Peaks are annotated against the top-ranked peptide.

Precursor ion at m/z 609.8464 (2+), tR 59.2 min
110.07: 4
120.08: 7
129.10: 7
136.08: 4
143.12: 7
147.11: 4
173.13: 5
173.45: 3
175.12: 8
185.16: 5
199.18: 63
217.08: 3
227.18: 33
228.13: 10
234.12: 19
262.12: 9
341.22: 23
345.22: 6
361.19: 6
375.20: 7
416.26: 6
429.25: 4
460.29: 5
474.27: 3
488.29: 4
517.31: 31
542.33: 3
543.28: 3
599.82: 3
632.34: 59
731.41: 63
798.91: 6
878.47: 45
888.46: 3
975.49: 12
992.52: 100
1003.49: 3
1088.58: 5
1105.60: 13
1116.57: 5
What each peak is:
* 175.12 = y1
* 345.22 = y3
* 416.26 = y4
* 517.31 = y5
* 632.34 = y6
* 731.41 = y7
* 878.47 = y8
* 992.52 = y9
* 1105.60 = y10
* 227.18 = b2
* 341.22 = b3
* 488.29 = b4
* 975.49 = y9-NH3
* 1088.58 = y10-NH3
* 199.18 = a2
* 460.29 = a4
* 217.08 = int. DT
* 228.13 = int. LN
* 234.12 = int. NF-CO
* 262.12 = int. NF
* 361.19 = int. NFV
* 375.20 = int. LNF
* 474.27 = int. LNFV
* 120.08 = F immonium
Likeliest peptide: ILNFVDTAGLR
Chance of being right: 85%
Not ruled out: IINFVDTAGLR, 15%
These differ only by I and L, which have the same mass.
Modifications: none
Elemental formula: C55H91N15O16
Calculated monoisotopic mass: 1217.6768 Da
Measured neutral mass: 1217.678 Da

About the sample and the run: The study's record names Sulfurospirillum multivorans and Sulfurospirillum cavolei NBRC 109482. Conditions of this sample: material: cells; extract: crude extract, short SDS gel cleanup. enzyme=trypsin. Note that the data were acquired on Orbitrap Fusion with HCD fragmentation.